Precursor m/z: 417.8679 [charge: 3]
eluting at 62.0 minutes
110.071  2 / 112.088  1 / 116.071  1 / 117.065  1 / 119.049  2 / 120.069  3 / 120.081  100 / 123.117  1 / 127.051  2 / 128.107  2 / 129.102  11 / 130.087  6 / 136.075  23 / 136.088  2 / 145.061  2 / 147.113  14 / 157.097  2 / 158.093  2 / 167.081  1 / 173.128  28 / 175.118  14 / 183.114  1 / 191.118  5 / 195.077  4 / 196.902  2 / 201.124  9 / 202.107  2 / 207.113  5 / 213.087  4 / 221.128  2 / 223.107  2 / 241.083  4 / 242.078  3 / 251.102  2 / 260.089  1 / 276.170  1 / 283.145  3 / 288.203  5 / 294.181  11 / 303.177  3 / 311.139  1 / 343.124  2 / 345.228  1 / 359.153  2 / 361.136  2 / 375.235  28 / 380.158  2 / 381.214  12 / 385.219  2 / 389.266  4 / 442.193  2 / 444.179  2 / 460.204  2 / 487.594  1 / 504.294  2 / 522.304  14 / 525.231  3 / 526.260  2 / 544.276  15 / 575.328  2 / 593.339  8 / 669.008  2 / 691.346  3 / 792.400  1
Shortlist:
- TVGSDTFYSFK, secure
Protein's organism: Homo sapiens
Peak identities: y1 +K (147.113), y2 +F (294.181), y3 +S (381.214), y4 +Y (544.276), y5 +F (691.346), y6 +T (792.400), b2 +TV (201.124), b5 +GSD (460.204), y1-H2O (129.102), y1-NH3 (130.087), y2-H2O (276.170), b2-H2O (183.114), b5-H2O (442.193), a2 (173.128), internal GS-CO (117.065), internal GS-H2O (127.051), internal GS (145.061), internal VG (157.097), internal YS-CO (223.107), internal GSD-H2O (242.078), internal YS (251.102), internal GSD (260.089), internal FY-CO (283.145), internal FY (311.139), internal GSDT (361.136), imm(F) (120.081), imm(Y) (136.075)

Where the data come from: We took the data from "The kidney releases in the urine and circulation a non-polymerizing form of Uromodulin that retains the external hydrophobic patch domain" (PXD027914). Sample: Homo sapiens. Sample details: material: urine; method: Orbitrap Exploris 480, FAIMS 3 compensation voltages, 180 min gradient. The peptides come from proteins digested with trypsin. For these spectra the fragmentation method was HCD.